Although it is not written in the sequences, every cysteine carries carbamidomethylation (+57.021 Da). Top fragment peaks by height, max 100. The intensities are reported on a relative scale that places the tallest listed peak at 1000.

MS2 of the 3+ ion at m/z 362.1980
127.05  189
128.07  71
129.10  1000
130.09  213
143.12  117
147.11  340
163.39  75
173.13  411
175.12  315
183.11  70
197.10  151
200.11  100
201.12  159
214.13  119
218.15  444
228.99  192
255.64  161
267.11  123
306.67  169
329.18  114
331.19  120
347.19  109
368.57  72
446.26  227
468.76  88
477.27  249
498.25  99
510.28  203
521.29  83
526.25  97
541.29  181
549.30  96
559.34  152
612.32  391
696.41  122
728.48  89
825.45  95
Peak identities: 147.11 is y1; 218.15 is y2; 347.19 is y3; 446.26 is y4; 559.34 is y5; 696.41 is y6; 825.45 is y7; 477.27 is y8^2; 526.25 is b4; 129.10 is y1-H2O; 130.09 is y1-NH3; 201.12 is y2-NH3; 329.18 is y3-H2O; 468.76 is y8-NH3^2; 498.25 is a4
Peptide: MKEHLVEAK
Reliability: 99%
Modifications: none | Calculated monoisotopic mass: 1083.5747 Da | Precursor mass error: -2.3 ppm | Intensity explained: 50% | Backbone bonds with an ion: 8 of 8 | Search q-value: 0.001

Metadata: Sample details: organism: Metallosphaera javensis; material: whole cells; treatment: none (host monoculture). The proteins had been digested by trypsin. Fragmentation was carried out by HCD, with Orbitrap Exploris 480 as the instrument.